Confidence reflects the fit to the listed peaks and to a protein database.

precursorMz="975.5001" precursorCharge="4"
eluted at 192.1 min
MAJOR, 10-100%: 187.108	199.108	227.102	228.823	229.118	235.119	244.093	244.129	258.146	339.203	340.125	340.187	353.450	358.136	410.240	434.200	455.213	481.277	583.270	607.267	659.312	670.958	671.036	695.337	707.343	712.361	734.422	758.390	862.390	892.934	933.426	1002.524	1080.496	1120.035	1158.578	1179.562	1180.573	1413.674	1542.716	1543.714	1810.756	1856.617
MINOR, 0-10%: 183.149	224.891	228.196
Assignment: ENNLGLAPLQAALSVAVPELDGAIEPHVFAGLEEGSDR
Match confidence: strong
Alternatives: nothing close
PTMs: none
Precursor error: -0.9 ppm
Matched intensity: 61%
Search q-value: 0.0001
Observed mass: 3897.971 Da
Peaks accounted for:
434.200 → y4
862.390 → y8
933.426 → y9
1080.496 → y10
1179.562 → y11
1413.674 → y13
707.343 → y13 2+
1542.716 → y14
244.093 → b2
358.136 → b3
712.361 → b7
340.125 → b3-H2O
695.337 → b7-NH3
258.146 → internal SVA
339.203 → internal PLQ
340.187 → internal PEL
410.240 → internal APLQ
455.213 → internal PELD
481.277 → internal PLQAA
583.270 → internal PELDGA
1180.573 → y11 iso1
1543.714 → y14 iso1

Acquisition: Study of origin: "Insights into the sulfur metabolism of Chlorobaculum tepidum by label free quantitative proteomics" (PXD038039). Material from Chlorobaculum tepidum TLS was analysed. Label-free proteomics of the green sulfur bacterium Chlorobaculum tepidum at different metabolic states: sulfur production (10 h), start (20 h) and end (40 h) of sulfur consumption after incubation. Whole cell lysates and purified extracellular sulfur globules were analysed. Sample details: material: whole cell lysate; time: 20 hours post incubation. The digestion used trypsin. Precursors were fragmented using HCD.